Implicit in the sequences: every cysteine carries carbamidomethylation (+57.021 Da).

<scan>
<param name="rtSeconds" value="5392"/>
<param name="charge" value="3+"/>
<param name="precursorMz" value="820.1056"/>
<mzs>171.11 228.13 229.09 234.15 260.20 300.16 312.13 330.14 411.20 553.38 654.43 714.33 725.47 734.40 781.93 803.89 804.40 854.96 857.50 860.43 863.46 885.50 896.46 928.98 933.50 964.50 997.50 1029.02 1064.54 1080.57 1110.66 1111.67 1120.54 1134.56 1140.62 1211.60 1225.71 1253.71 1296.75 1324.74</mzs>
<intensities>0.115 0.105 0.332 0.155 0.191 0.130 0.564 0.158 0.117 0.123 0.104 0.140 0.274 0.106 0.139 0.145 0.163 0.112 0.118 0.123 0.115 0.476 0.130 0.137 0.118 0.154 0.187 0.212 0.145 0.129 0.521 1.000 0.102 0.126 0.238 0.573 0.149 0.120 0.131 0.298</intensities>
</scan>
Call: RILAVTACPTGIAHTYMAEAALK (very high, 99%)
Molecular formula: C108H180N30O31S2
Theoretical neutral mass: 2457.2872 Da
Intensity explained: 43%
Bonds covered: 15 of 22
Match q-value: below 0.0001
From protein: Phosphoenolpyruvate-dependent sugar phosphotransferase system, EIIA 2 (fruA, D5RB98)
Protein positions: 171-193
Precursor neutral mass: 2457.295 Da
Identified fragments: 885.50 (b8), 1324.74 (b13), 725.47 (b7), 1140.62 (b11), 1029.02 (b19++), 260.20 (y2), 997.50 (y9), 964.50 (b18++), 1225.71 (a12), 1064.54 (b20++), 781.93 (b15++), 928.98 (b17++), 1296.75 (a13), 896.46 (y8), 1134.56 (y10), 553.38 (b5), 1253.71 (b12), 857.50 (a8), 863.46 (b16++), 854.96 (b16-NH3++), 654.43 (b6)

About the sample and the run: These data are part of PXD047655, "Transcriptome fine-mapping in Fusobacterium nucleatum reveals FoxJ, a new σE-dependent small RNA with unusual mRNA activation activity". Biological source: Fusobacterium nucleatum subsp. nucleatum ATCC 23726. The sample: strain: ATCC 23726; material: cells; genome: NZ_CP028109.1. Protease: trypsin. Mass spectrometer Orbitrap Fusion, fragmentation HCD.